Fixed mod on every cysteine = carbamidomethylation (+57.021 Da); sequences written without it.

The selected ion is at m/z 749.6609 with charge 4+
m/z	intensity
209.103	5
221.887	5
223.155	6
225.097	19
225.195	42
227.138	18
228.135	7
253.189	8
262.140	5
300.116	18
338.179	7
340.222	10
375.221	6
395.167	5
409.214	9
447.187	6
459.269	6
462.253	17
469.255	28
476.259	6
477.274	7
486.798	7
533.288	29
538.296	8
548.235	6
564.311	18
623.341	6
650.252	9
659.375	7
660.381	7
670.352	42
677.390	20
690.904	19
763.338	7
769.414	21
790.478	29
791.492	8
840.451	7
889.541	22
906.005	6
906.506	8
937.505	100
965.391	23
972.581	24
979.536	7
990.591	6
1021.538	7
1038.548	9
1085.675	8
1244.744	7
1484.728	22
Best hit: (+26.02)-LLSHSLLVTLASHLPSDFTPAVHASLDK (confidence 90%)
PTMs: an acetaldehyde adduct on the N-terminus
Calculated monoisotopic mass: 2994.6179 Da
Cleavages seen: 19 of 27
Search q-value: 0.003
Protein: Hemoglobin subunit alpha (HBA, P01966)
Position in protein: 101-128
Order not shown by the fragments: L1-L2, L10-L14, P15-D17, D27-K28
Ions assigned:
209.103	5	int HA
221.887	5	unassigned
223.155	6	unassigned
225.097	19	int SH
225.195	42	a2+
227.138	18	unassigned
228.135	7	unassigned
253.189	8	b2+
262.140	5	y2+
300.116	18	int PSD
338.179	7	int LSH
340.222	10	b3+
375.221	6	y3+
395.167	5	unassigned
409.214	9	int LASH
447.187	6	int PSDF
459.269	6	b4-H2O+
462.253	17	y4+
469.255	28	y9++
476.259	6	int PAVHA
477.274	7	b4+
486.798	7	b9-H2O++
533.288	29	y5+
538.296	8	unassigned
548.235	6	int PSDFT
564.311	18	b5+
623.341	6	unassigned
650.252	9	unassigned
659.375	7	b6-H2O+
660.381	7	unassigned
670.352	42	y6+
677.390	20	b6+
690.904	19	b13-H2O++
763.338	7	unassigned
769.414	21	y7+
790.478	29	b7+
791.492	8	unassigned
840.451	7	y8+
889.541	22	b8+
906.005	6	b17++
906.506	8	b17++ iso1
937.505	100	y9+
965.391	23	unassigned
972.581	24	b9-H2O+
979.536	7	b18++
990.591	6	b9+
1021.538	7	y10-NH3+
1038.548	9	y10+
1085.675	8	b10-H2O+
1244.744	7	unassigned
1484.728	22	y14+

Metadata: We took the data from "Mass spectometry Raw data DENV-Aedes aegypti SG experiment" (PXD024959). Species in the dataset: Aedes aegypti and Dengue virus. Proteins were subjected to digestion with trypsin.